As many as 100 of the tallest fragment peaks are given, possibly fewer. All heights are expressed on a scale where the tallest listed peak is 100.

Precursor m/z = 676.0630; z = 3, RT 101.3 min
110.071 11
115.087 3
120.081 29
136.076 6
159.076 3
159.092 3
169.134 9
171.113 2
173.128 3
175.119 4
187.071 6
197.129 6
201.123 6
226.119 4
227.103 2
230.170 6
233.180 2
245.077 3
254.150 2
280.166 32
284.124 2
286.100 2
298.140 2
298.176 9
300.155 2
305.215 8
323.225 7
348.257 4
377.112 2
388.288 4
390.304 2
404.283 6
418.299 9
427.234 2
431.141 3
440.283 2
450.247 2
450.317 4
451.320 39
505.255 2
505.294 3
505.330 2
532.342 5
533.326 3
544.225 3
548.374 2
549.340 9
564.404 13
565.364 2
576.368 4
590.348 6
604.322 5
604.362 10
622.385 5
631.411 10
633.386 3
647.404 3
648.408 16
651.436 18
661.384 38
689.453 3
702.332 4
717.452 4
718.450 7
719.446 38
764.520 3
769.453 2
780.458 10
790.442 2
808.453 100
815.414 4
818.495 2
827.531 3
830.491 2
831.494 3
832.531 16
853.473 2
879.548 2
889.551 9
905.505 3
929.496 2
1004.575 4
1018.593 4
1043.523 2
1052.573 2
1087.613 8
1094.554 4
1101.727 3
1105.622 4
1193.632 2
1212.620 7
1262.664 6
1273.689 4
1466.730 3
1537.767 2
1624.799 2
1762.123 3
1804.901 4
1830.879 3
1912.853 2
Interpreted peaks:
- y1, 451.320
- y2, 564.404
- y3, 651.436
- y4, 764.520
- y5, 879.548
- b1, 418.299
- b2, 549.340
- b3, 648.408
- b4, 719.446
- b5, 832.531
- b6, 889.551
- b7, 1018.593
- b9, 1262.664
- a1, 390.304
- internal-LGE, 300.155
- internal-GEED, 431.141
- cleaved tag, 305.215
Hits:
1) [TMTpro]-IMVALGEEDLSIK[TMTpro] - 99%
Mods: a TMTpro tag on the N-terminus and a TMTpro tag on K13
Elemental formula: C78[13C]14H158N16[15N]4O27S
Precursor mass error: -0.3 ppm
Explained intensity: 28%
Backbone bonds with an ion: 12 of 12
Taxon: Rattus norvegicus
Precursor neutral mass: 2025.167 Da
Order not shown by the fragments: none

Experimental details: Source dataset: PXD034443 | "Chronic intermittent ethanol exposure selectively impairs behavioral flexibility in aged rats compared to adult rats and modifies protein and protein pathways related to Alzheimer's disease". Sampled organism(s): Rattus norvegicus. Experimental condition: material: hippocampus; time: young adult (8 weeks old at start); tmt mix: ethanol gavage and water gavage rats; fraction: 6. Digest: trypsin. Analysis was carried out on Q Exactive HF.